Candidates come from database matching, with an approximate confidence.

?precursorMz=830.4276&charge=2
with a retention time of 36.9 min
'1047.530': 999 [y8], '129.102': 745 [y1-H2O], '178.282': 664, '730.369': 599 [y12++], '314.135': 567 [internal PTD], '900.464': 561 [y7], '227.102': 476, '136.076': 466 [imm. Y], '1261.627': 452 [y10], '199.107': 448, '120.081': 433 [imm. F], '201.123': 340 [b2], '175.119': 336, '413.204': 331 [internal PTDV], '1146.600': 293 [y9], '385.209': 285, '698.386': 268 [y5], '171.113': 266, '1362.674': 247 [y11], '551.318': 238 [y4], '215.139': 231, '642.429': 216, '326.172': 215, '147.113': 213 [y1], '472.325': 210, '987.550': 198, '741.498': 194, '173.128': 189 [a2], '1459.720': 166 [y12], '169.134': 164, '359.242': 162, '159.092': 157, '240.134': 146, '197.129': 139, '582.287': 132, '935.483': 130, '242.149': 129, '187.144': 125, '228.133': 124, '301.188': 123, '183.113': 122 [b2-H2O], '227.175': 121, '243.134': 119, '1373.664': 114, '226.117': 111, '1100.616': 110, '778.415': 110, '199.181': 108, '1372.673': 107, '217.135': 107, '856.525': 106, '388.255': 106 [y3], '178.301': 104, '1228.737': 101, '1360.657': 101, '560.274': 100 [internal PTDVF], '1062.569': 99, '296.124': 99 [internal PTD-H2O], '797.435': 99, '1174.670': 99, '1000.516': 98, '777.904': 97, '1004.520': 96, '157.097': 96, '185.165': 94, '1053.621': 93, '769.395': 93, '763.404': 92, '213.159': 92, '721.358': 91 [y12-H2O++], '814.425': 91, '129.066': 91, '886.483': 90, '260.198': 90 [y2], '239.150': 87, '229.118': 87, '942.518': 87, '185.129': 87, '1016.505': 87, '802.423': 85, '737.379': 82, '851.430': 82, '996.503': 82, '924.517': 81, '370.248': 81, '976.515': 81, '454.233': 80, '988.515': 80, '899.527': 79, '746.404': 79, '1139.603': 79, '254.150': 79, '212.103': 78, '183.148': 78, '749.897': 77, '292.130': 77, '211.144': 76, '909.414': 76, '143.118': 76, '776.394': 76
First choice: LSPTDVFCVFYQLK
How sure: confident, 99%
Mods: none | Theoretical neutral mass: 1658.8378 Da | Intensity explained: 43% | Cleavages seen: 11 of 13 | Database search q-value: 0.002 | Taxon: Mus musculus | Observed mass: 1658.841 Da

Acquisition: The analysed material came from Mus musculus. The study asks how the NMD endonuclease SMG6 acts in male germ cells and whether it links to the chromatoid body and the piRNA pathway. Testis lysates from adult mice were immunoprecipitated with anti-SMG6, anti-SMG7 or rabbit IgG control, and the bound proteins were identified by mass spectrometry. Adult mouse testis lysate in nondenaturing buffer; IP with anti-SMG6, anti-SMG7 or rabbit IgG on Dynabeads Protein G; washed; nanoLC (C18, 30 min gradient) Orbitrap MS with HCD data-dependent acquisition. Recorded for this sample: material: chromatoid body from testis; genotype: Smg6 germ-cell conditional knockout (Ngn3-Cre); extract: DDX4 immunoprecipitation (chromatoid body isolation). Proteolytic enzyme: trypsin. Tandem mass spectra were obtained on LTQ Orbitrap Elite by means of HCD fragmentation.